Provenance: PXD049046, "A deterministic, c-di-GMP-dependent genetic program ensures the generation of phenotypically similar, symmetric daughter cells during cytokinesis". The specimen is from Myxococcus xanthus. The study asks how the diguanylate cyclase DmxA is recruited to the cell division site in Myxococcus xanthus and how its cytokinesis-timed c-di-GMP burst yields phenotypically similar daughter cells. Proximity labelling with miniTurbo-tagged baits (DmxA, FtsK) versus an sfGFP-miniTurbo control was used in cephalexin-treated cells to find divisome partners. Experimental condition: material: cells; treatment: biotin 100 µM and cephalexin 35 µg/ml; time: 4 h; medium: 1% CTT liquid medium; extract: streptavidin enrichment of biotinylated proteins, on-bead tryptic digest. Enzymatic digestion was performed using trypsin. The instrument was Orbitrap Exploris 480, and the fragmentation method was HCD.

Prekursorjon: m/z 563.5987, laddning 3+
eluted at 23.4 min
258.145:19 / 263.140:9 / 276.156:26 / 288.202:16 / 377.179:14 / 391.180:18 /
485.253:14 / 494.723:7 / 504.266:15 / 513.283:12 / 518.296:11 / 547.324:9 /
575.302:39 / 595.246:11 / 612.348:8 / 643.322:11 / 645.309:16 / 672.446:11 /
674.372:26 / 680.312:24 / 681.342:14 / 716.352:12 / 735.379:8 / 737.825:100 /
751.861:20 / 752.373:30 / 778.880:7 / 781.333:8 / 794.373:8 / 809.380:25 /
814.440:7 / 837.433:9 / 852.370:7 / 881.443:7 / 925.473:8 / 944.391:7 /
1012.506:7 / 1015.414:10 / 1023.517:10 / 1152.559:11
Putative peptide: AN(deam)AAAHEWYVAIDEK
Est. probability: 0.99
Modifications: deamidation on N2
Formula: C76H109N19O25
Monoisotopic mass: 1687.7842 Da
Precursor error: -5.9 ppm
Intensity explained: 43%
Bonds covered: 12 of 14
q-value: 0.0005
Measured neutral mass: 1687.774 Da
Assigned peaks: y2-18 258.145; YV internal 263.140; y2 276.156; y3 391.180; y4 504.266; y5 575.302; y10^2 645.309; y6 674.372; y12^2 716.352; y13^2 751.861; y14^2 809.380; y7 837.433; b8 852.370; b9 1015.414; y8 1023.517; y9 1152.559